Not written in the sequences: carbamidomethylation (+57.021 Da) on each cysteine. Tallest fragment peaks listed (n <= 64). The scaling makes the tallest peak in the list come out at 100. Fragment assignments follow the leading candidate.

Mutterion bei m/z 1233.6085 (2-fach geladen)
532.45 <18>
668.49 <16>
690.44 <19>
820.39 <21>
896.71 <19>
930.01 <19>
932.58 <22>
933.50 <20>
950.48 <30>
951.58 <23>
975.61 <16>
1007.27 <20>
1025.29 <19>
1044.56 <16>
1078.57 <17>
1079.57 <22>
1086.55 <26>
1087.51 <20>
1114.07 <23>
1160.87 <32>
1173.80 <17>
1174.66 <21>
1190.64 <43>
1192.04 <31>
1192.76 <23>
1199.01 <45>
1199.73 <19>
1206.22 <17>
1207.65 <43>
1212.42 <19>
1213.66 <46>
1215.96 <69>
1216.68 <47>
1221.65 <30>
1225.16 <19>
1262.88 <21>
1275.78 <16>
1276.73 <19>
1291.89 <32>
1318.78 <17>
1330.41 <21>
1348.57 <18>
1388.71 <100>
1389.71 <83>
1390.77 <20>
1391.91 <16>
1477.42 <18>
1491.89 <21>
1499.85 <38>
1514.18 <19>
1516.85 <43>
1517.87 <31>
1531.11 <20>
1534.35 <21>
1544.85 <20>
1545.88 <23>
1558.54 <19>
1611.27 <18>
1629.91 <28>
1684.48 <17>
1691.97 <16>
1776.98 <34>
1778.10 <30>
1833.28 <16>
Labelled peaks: y11 at 1192.76; y12 +V at 1291.89; y13 +P at 1388.71; y14 +Q at 1516.85; y15 +I at 1629.91; y16 +F at 1776.98; b6 at 690.44; b8 +FI at 950.48; b9 +Q at 1078.57; y11-H2O at 1174.66; b7-NH3 at 820.39; b8-H2O at 932.58; b8 13C at 951.58; y13 13C at 1389.71; y14 13C at 1517.87; y16 13C at 1778.10
Top hit: DQFEGLFIQPVEGALQYATDPK (probable)
Modified residues: none
Chemical formula: C113H168N26O36
Theoretical neutral mass: 2465.2115 Da
Mass error: -3.7 ppm
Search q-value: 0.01
Neutral mass: 2465.202 Da

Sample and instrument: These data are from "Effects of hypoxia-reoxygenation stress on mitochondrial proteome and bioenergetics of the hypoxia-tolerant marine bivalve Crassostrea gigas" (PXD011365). Origin (species): Magallana gigas. Sample conditions: material: gill mitochondria; extract: phosphoprotein-enriched mitochondrial proteins. Proteins were cut into peptides with trypsin. Fragment tolerance: 0.5 m/z.